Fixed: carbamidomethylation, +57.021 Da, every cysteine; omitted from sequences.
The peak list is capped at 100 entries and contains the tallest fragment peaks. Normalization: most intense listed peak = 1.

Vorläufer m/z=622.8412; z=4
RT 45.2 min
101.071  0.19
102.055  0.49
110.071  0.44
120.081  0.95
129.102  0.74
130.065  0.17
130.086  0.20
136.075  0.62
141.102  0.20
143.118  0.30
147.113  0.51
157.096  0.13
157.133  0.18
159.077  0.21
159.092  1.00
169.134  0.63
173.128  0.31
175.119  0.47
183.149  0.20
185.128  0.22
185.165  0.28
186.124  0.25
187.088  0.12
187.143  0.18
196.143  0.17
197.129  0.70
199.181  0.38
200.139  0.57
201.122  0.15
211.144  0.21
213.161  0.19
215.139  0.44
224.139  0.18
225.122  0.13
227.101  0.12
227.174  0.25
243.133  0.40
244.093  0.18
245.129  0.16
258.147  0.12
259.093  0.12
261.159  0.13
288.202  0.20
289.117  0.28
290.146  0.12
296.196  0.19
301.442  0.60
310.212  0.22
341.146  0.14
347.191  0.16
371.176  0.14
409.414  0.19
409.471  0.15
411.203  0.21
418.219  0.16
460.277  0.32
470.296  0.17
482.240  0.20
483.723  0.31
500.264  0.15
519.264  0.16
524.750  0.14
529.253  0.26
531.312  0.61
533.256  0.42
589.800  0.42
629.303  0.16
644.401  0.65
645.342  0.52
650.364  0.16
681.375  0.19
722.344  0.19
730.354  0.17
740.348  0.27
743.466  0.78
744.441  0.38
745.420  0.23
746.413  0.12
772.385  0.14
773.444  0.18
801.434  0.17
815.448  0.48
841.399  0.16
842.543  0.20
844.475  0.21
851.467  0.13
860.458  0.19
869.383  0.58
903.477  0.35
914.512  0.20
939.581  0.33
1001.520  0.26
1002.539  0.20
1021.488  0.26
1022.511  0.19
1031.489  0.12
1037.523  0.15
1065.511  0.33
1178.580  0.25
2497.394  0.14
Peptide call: AWRDPNEPVLLEEPVVLALAEK (0.99)
PTMs: none
Calculated mass: 2487.3373 Da
Error: -0.7 ppm
Bonds covered: 14 of 21
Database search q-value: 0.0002
Observed mass: 2487.336 Da
Stretches of unproven order: A1-D4, P5-N6, L11-E13, A20-E21
Assignments:
ion	m/z
E immonium	102.055
y_1-H2O	129.102
y_1-NH3	130.086
y_1	147.113
W immonium	159.092
y_2-H2O	258.147
int PVV	296.196
int PVL	310.212
int PNE	341.146
y_3	347.191
y_4	460.277
y_9(2+)	470.296
b_8(2+)	483.723
b_9-NH3(2+)	524.750
b_4	529.253
y_5	531.312
b_9(2+)	533.256
b_10(2+)	589.800
y_6	644.401
b_6-H2O	722.344
b_6	740.348
y_7	743.466
y_8	842.543
b_7	869.383
y_9	939.581
b_9	1065.511
b_10	1178.580

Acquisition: Species sampled: Equus caballus. Enzyme: trypsin. Note that the data were acquired on Q Exactive HF with HCD fragmentation.